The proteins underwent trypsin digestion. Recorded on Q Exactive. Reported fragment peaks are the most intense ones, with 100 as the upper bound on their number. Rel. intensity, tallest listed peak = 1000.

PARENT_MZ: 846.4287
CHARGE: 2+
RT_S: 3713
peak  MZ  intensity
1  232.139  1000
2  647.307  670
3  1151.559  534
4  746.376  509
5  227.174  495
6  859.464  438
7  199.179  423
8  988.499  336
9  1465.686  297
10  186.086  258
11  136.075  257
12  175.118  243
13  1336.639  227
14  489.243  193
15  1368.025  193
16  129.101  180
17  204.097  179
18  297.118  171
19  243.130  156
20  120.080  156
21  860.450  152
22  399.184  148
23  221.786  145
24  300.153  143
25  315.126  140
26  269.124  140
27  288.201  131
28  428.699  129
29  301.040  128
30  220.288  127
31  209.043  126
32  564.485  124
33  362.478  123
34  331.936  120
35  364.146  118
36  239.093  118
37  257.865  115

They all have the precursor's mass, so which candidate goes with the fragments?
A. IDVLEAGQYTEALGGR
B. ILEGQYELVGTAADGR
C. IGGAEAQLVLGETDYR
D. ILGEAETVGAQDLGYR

It is B, ILEGQYELVGTAADGR. The matched b and y ions number 2 for A, 11 for B, 1 for C and 3 for D.

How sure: almost certain, 99%
Interpreted peaks:
y(2) 232.139
y(7) 647.307
y(11) 1151.559
y(8) 746.376
b(2) 227.174
y(9) 859.464
a(2) 199.179
y(10) 988.499
y(14) 1465.686
int(GQ) 186.086
imm. Y 136.075
y(1) 175.118
y(13) 1336.639
y(5) 489.243
int(EGQ-H2O) 297.118
int(LE) 243.130
int(LEG) 300.153
int(EGQ) 315.126